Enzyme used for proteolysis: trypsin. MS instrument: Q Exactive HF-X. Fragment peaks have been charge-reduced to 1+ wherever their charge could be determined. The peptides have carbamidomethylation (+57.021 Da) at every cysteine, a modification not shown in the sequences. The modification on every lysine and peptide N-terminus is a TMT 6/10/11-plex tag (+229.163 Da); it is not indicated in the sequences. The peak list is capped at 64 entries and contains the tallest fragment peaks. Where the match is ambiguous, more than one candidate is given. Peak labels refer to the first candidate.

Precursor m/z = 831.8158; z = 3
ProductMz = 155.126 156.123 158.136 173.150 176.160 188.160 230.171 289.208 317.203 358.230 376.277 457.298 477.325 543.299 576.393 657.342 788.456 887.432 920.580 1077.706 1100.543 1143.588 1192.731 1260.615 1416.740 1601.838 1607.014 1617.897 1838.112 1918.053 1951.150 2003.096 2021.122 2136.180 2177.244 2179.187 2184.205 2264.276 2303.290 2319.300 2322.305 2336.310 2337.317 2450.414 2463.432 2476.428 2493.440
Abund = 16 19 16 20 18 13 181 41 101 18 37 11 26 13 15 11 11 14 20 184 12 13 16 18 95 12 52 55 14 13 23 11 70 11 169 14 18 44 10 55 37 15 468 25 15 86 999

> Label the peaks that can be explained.
* 376.28 = y1
* 477.33 = y2
* 576.39 = y3
* 1077.71 = y6
* 1192.73 = y7
* 1607.01 = y9
* 1951.15 = y12
* 2177.24 = y14
* 317.20 = b1
* 543.30 = b3
* 657.34 = b4
* 887.43 = b6
* 1416.74 = b9
* 1918.05 = b12
* 289.21 = a1
* 2493.44 = precursor
* 230.17 = cleaved tag

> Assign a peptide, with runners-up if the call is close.
SPENTEGKDGSKVTK (confidence 99%)